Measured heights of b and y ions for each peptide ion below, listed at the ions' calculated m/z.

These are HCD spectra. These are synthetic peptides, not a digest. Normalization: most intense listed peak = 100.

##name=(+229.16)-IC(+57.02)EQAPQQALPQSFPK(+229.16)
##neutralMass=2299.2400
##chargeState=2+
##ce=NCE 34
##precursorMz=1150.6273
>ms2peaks
343.25 | 13 b(1)
376.28 | 8 y(1)
473.33 | 100 y(2)
503.28 | 7 b(2)
620.40 | 14 y(3)
632.33 | 15 b(3)
707.43 | 15 y(4)
735.42 | 2 y(11)++
760.39 | 35 b(4)
831.42 | 62 b(5)
835.49 | 3 y(5)
928.48 | 2 b(6)
932.54 | 78 y(6)
1045.62 | 9 y(7)
1056.53 | 6 b(7)
1116.66 | 5 y(8)
1184.59 | 10 b(8)
1244.72 | 2 y(9)
1255.63 | 15 b(9)
1368.71 | 25 b(10)
1469.83 | 10 y(11)
1540.87 | 2 y(12)
1593.83 | 1 b(12)
1680.86 | 1 b(13)
END

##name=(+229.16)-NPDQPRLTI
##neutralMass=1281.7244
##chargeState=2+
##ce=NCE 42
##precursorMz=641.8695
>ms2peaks
132.10 | 5 y(1)
233.15 | 11 y(2)
344.21 | 97 b(1)
441.27 | 8 b(2)
469.26 | 22 b(6)++
470.27 | 2 y(8)++
502.33 | 6 y(4)
525.80 | 3 b(7)++
556.29 | 100 b(3)
576.32 | 4 b(8)++
599.39 | 23 y(5)
684.35 | 56 b(4)
727.45 | 73 y(6)
781.40 | 3 b(5)
842.47 | 3 y(7)
939.53 | 35 y(8)
END

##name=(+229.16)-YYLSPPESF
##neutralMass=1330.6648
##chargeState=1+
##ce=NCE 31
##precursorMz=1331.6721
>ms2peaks
166.09 | 2 y(1)
393.23 | 29 b(1)
479.21 | 12 y(4)
556.30 | 61 b(2)
576.27 | 88 y(5)
663.30 | 3 y(6)
669.38 | 72 b(3)
756.41 | 100 b(4)
853.47 | 3 b(5)
1079.56 | 6 b(7)
1166.59 | 5 b(8)
END

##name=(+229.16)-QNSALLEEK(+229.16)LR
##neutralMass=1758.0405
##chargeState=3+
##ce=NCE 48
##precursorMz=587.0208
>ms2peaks
175.12 | 100 y(1)
288.20 | 16 y(2)
323.23 | 12 y(3)++
358.23 | 52 b(1)
387.76 | 11 y(4)++
452.28 | 2 y(5)++
472.27 | 39 b(2)
508.82 | 3 y(6)++
559.30 | 50 b(3)
565.36 | 2 y(7)++
600.88 | 2 y(8)++
630.34 | 58 b(4)
644.40 | 3 y(9)++
645.46 | 4 y(3)
736.43 | 1 b(9)++
743.42 | 28 b(5)
774.50 | 6 y(4)
792.97 | 2 b(10)++
856.51 | 6 b(6)
903.55 | 7 y(5)
985.55 | 5 b(7)
1016.63 | 9 y(6)
1114.59 | 3 b(8)
1129.71 | 6 y(7)
1200.75 | 3 y(8)
1287.78 | 2 y(9)
1401.83 | 2 y(10)
END

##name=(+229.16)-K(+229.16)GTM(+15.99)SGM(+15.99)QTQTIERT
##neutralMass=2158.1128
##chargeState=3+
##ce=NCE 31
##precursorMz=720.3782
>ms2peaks
120.07 | 11 y(1)
276.17 | 100 y(2)
294.22 | 21 b(1)++
322.73 | 14 b(2)++
373.25 | 57 b(3)++
405.21 | 50 y(3)
446.77 | 57 b(4)++
490.29 | 46 b(5)++
518.29 | 43 y(4)
518.80 | 36 b(6)++
587.43 | 14 b(1)
592.31 | 54 b(7)++
619.34 | 61 y(5)
656.34 | 68 b(8)++
706.87 | 79 b(9)++
745.50 | 14 b(3)
747.40 | 82 y(6)
770.90 | 36 b(10)++
821.42 | 46 b(11)++
848.45 | 46 y(7)
877.96 | 25 b(12)++
942.48 | 32 b(13)++
976.51 | 39 y(8)
1180.56 | 18 y(10)
END